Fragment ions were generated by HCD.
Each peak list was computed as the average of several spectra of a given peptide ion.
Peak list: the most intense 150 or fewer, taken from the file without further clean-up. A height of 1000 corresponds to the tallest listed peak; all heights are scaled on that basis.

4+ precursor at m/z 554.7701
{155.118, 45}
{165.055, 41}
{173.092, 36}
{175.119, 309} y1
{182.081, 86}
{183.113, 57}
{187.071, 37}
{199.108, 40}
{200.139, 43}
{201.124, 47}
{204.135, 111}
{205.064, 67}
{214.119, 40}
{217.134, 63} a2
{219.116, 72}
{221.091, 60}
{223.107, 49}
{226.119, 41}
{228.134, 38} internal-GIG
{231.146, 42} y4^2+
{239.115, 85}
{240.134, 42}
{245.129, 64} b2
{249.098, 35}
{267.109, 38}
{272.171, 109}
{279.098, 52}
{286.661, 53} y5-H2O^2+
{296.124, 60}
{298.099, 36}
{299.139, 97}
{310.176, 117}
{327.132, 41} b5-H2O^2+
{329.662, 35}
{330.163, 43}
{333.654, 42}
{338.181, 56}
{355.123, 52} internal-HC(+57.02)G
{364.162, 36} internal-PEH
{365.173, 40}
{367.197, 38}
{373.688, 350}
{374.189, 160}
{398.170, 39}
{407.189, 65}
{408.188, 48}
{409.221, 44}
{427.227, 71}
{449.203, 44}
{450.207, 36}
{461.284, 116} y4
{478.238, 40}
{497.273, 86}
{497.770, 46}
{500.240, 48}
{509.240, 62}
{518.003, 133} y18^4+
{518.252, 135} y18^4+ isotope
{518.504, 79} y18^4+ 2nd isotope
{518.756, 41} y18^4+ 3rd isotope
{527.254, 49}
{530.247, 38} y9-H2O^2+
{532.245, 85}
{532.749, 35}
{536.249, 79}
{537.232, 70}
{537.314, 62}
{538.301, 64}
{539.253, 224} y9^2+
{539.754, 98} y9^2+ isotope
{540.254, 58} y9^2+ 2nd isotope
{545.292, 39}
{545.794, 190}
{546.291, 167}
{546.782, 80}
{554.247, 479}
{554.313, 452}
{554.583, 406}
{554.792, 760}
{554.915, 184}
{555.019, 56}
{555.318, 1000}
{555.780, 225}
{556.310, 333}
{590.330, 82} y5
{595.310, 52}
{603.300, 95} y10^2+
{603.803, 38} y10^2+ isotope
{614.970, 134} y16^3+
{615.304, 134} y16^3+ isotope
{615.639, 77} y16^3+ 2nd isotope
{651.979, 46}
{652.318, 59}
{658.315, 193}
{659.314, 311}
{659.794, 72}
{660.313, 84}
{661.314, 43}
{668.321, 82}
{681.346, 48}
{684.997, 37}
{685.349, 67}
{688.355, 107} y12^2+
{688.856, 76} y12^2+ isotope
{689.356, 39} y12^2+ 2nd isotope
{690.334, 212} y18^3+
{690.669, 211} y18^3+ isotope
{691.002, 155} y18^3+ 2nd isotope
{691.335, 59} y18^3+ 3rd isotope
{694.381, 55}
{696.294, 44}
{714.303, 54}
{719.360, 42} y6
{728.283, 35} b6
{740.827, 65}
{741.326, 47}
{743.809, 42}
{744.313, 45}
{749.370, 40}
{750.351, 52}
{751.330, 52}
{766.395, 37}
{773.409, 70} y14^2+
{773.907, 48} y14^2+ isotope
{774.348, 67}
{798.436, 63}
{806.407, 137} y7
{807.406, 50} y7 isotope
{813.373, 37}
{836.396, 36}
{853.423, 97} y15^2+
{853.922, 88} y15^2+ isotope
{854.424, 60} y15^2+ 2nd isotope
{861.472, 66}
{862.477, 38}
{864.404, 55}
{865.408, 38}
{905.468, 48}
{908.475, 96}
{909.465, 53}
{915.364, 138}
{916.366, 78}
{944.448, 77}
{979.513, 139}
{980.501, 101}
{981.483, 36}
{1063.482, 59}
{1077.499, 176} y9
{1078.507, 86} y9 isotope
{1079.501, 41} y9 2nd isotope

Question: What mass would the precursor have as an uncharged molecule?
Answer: The neutral mass is 2215.051 Da, from (m/z − 1.00728) × 4.

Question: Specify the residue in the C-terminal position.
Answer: R = arginine.

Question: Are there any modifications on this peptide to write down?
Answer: Yes, it carries carbamidomethylation on C5 and propionamide on C12.

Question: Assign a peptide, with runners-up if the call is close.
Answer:
1) FPEHC(+57.02)GIGIKPC(+71.04)SEEGTKR, 0.99